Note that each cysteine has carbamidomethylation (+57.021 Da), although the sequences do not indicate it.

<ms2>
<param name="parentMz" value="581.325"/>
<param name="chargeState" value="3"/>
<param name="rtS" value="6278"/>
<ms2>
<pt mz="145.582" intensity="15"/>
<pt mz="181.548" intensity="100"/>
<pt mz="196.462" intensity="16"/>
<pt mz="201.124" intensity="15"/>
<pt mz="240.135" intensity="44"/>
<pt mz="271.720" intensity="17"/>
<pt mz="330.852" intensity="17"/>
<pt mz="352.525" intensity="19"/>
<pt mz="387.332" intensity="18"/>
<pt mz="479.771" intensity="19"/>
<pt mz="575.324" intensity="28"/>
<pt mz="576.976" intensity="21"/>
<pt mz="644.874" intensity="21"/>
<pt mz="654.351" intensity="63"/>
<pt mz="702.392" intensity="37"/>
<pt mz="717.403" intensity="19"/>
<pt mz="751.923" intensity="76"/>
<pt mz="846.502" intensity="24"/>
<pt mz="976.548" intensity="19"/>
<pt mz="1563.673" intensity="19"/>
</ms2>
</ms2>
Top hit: [Gln->pyro-Glu]-QKVDSLLESLEKIEK [90%]
PTMs: cyclisation to pyroglutamate on the N-terminus; Elemental formula: C77H132N18O27; Monoisotopic mass: 1740.9509 Da; Intensity explained: 51%; Backbone bonds with an ion: 5 of 14; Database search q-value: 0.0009; Protein's organism: Mus musculus; Measured neutral mass: 1740.953 Da; Order not fixed by the main ion series: Q1-K2, S5-L6, L7-E8, S9-K15
Interpreted peaks:
| m/z | ion |
|---|---|
| 201.124 | int. SL |
| 240.135 | b2 |
| 575.324 | parent-H2O 3+ |
| 644.874 | y11 2+ |
| 654.351 | b6 |
| 702.392 | y12 2+ |
| 751.923 | y13 2+ |
| 846.502 | y7 |

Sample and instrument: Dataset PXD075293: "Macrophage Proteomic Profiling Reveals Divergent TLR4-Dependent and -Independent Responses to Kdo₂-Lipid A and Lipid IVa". The sample derives from Mus musculus. Conditions of this sample: strain: immortalized bone-marrow-derived macrophages (iBMDM); material: cells; genotype: wild type; treatment: Pam3CSK4 priming then transfected Kdo2-lipid A (double stimulation); time: 6 h priming then 24 h transfection. Digestion protease: trypsin. The mass spectrometer used was LTQ Orbitrap Elite, with HCD as the fragmentation method.